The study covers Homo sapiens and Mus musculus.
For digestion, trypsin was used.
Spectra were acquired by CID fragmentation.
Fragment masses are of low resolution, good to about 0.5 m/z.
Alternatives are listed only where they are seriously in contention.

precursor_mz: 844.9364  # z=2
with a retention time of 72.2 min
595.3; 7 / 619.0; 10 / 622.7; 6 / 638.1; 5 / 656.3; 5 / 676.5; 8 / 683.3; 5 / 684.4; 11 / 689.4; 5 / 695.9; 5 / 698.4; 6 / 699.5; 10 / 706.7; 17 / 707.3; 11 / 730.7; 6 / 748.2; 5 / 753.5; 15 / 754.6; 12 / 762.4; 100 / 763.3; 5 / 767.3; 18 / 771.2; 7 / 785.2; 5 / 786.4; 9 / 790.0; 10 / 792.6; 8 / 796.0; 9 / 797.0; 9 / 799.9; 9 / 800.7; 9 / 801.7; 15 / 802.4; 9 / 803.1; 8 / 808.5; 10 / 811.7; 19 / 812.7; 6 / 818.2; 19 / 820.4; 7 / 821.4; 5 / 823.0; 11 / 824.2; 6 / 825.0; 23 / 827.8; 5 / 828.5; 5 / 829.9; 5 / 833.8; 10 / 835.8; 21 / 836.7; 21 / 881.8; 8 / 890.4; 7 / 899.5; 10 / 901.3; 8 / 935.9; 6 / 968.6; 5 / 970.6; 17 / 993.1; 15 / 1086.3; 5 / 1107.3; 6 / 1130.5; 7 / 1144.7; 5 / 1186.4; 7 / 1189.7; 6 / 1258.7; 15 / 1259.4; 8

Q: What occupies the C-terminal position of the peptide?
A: Phenylalanine (F)

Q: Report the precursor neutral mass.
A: The m/z less the proton mass (1.00728), all multiplied by 2, is 1687.858 Da.

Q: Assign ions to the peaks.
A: 699.5 -> b4; 786.4 -> b5; 899.5 -> b6; 970.6 -> b7; 1130.5 -> b8; 1258.7 -> b9; 762.4 -> b11^2; 835.8 -> p-18^2

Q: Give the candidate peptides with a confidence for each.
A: [TMT6plex]-ENLLSLAC[Carbamidomethyl]QHQF
Certainty: 99%